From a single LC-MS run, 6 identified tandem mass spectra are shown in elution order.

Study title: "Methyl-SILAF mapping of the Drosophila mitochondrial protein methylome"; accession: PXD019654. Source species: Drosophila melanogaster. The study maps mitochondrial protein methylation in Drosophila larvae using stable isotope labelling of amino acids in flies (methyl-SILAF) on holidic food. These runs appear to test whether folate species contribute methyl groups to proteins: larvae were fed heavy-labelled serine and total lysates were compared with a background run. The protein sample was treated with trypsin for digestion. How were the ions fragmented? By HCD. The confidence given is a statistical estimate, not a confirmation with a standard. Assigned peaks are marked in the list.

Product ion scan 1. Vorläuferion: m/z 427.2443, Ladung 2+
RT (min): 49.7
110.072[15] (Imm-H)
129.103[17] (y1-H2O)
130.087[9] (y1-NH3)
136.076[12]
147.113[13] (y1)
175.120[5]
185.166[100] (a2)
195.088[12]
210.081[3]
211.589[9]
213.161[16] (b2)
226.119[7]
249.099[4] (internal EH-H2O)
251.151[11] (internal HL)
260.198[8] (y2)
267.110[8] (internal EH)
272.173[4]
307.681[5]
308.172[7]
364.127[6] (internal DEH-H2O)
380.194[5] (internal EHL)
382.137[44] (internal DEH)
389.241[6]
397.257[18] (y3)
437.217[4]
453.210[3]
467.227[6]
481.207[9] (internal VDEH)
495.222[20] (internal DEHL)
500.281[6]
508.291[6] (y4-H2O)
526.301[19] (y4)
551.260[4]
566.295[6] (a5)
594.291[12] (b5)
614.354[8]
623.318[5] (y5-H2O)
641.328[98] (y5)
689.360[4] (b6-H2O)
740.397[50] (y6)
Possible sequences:
1. LVDEHLK (confidence 0.99)

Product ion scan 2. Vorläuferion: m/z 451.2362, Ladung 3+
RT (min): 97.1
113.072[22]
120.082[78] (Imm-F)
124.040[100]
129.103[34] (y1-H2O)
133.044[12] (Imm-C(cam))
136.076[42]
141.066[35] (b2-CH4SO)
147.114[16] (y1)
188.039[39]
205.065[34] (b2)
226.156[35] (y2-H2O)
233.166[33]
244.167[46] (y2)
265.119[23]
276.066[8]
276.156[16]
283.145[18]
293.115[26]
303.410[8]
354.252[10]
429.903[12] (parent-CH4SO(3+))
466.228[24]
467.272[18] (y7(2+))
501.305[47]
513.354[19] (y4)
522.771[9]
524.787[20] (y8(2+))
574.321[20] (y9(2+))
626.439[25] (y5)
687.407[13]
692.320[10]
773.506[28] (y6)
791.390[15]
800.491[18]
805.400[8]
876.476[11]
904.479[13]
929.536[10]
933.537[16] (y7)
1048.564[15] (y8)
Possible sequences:
1. GM(+15.99)VDC(+57.02)FIRIPK (confidence 0.99)
Likely also present: LFYELSVPKKE (3+), giving 276.16 (y2); 501.31 (y4); 687.41 (y6); 800.49 (y7); 929.54 (y8)

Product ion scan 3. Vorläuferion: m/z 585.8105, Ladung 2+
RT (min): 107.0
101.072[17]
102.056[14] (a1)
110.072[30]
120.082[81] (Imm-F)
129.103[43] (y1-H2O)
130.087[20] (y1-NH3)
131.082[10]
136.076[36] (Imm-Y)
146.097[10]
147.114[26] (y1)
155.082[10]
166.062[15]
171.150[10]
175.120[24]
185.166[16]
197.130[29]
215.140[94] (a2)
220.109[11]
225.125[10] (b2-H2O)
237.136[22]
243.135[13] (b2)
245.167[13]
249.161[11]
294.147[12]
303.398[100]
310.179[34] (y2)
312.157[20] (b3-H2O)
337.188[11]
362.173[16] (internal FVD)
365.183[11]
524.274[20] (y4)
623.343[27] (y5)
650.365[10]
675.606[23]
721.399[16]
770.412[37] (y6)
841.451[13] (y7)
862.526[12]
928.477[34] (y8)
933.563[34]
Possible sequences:
1. ELSAFVDVYK (confidence 0.99)

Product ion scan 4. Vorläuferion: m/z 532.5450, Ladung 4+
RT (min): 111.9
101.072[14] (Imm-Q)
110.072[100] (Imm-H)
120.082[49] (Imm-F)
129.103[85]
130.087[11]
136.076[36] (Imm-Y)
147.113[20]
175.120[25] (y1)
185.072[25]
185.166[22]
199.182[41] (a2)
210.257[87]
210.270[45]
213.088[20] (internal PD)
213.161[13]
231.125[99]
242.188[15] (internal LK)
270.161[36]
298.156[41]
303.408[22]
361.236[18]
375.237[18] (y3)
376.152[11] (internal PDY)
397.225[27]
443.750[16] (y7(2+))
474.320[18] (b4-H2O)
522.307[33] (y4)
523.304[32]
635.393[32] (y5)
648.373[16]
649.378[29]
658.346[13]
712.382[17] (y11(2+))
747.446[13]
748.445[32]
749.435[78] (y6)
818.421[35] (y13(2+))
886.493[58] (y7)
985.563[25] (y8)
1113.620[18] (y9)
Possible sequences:
1. ILKHPDYFQVHNLFTVR (confidence 0.99)

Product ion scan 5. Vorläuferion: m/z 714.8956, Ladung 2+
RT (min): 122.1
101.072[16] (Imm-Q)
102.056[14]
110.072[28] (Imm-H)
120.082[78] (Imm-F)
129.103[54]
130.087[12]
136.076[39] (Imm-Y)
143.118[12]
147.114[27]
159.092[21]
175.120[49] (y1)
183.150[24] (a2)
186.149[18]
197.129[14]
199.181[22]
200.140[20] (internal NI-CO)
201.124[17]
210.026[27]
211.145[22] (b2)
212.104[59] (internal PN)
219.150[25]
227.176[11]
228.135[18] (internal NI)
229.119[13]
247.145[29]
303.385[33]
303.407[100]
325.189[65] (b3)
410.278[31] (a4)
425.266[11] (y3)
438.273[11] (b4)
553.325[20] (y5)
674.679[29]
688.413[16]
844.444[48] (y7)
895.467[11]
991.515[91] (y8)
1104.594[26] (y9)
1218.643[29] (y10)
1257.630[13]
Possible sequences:
1. LPNIFQYAGHIR (confidence 0.99)

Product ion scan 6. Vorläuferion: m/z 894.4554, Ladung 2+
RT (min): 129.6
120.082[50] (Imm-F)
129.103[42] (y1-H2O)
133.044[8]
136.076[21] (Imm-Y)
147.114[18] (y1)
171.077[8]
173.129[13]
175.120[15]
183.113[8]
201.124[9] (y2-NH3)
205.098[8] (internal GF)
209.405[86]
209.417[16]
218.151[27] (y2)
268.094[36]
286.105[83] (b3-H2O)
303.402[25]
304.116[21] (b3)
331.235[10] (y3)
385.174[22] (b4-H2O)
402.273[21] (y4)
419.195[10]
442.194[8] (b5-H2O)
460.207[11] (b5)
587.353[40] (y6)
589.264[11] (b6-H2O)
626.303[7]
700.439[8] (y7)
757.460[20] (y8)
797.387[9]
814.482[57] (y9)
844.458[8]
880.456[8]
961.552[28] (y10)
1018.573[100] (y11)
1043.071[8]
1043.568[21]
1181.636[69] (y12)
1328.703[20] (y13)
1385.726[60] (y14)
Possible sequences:
1. DSTVGFYGFGGIGQAIAK (confidence 0.99)